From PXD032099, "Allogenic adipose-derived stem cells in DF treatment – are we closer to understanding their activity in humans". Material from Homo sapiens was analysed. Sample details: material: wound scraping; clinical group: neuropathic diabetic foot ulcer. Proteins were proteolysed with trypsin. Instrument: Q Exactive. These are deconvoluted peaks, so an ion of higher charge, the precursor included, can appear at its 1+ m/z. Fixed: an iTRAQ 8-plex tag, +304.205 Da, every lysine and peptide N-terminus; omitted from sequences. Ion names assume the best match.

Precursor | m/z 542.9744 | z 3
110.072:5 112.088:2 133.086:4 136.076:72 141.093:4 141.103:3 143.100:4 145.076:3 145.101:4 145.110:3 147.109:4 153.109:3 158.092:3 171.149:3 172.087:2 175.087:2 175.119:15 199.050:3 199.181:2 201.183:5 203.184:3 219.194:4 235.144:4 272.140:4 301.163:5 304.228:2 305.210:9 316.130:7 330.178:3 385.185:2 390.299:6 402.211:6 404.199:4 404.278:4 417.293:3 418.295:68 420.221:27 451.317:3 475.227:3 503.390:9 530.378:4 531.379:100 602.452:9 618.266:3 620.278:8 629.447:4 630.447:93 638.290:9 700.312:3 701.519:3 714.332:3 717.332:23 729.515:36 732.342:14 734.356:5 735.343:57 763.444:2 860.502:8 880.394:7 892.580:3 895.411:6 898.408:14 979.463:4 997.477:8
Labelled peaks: y1 175.12, y5 732.34, y7 997.48, b1 418.30, b2 531.38, b3 630.45, y1-NH3 158.09, y7-H2O 979.46, a1 390.30, a2 503.39, a3 602.45, imm. H 110.07, imm. R-NH3 112.09, cleaved tag 305.21
Best match: LLVHQRM(ox)H(ox)TR
Certainty: 0.15
Competing matches: LLVH(ox)QRM(ox)HTR, probability 0.15